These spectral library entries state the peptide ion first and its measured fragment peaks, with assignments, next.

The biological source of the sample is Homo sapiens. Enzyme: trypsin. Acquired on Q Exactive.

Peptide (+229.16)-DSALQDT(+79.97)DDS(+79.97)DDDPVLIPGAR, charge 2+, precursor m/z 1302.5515
112.086	7	R-NH3 immonium
115.086	7	?
120.232	7	?
157.254	5	?
158.092	8	y1-NH3
175.118	18	y1
175.647	6	?
179.763	6	?
197.128	10	PV internal
216.143	6	?
218.653	6	?
219.483	6	?
222.426	7	?
226.118	12	PGA internal
230.170	32	tag ion
253.235	6	?
259.273	7	?
273.212	11	?
310.211	13	PVL internal
340.198	12	?
343.581	7	?
345.196	26	b1
376.276	8	?
383.202	31	y4-NH3
400.230	66	y4
404.234	16	a2
432.229	29	b2
475.271	19	a3
503.266	41	b3
513.312	8	y5
518.291	7	?
530.402	7	?
588.354	12	a4
616.350	22	b4
744.410	14	b5
822.516	100	y8
822.587	8	?
859.429	12	b6
887.097	6	?
937.543	8	y9
975.107	7	?
1132.064	7	?
1565.991	8	?
1654.307	9	?
1863.789	8	?
2008.726	8	?
Reliability: near certain, 99%